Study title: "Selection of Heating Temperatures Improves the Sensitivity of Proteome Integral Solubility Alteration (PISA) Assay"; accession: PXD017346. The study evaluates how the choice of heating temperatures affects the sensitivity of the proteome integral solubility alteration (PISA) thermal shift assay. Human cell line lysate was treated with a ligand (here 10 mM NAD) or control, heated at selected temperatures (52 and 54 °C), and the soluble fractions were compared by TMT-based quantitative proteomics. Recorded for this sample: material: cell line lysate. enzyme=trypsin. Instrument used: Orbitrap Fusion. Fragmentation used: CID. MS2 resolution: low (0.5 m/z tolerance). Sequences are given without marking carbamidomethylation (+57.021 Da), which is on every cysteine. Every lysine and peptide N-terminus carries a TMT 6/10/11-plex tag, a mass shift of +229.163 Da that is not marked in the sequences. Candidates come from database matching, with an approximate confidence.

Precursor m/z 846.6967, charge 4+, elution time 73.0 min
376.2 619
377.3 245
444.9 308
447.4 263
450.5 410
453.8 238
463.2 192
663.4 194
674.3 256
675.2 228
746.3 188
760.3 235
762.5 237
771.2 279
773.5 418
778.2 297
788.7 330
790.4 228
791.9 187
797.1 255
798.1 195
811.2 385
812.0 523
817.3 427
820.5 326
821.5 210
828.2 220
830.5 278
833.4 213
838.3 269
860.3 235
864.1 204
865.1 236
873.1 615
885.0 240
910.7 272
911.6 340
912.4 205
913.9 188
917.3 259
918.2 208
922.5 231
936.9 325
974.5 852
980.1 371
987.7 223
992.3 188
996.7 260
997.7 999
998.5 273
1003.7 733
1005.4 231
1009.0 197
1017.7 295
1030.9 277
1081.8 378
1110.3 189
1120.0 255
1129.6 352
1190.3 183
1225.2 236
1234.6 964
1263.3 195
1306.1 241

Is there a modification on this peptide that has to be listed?
Yes (oxidation on M19).

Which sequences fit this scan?
LMTVVSGPDPVNTVFLNFM[Oxidation]AVQDDTAK, probability 0.99

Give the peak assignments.
376.2 is y1 | 447.4 is y2 | 663.4 is y4 | 778.2 is y5 | 453.8 is y6 2+ | 1005.4 is y7 | 873.1 is y13 2+ | 922.5 is y14 2+ | 1306.1 is y22 2+ | 674.3 is b4 | 773.5 is b5 | 860.3 is b6 | 917.3 is b7 | 1129.6 is b9 | 771.2 is b13 2+ | 820.5 is b14 2+ | 1190.3 is b20 2+ | 760.3 is y5-H2O | 885.0 is b15-H2O 2+

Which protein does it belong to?
1-phosphatidylinositol 4,5-bisphosphate phosphodiesterase beta-3 (PLCB3, Q01970), residues 103 to 129.

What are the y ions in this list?
y1, y2, y4, y5, y6, y7, y13, y14 and y22.

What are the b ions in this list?
b4, b5, b6, b7, b9, b13, b14 and b20.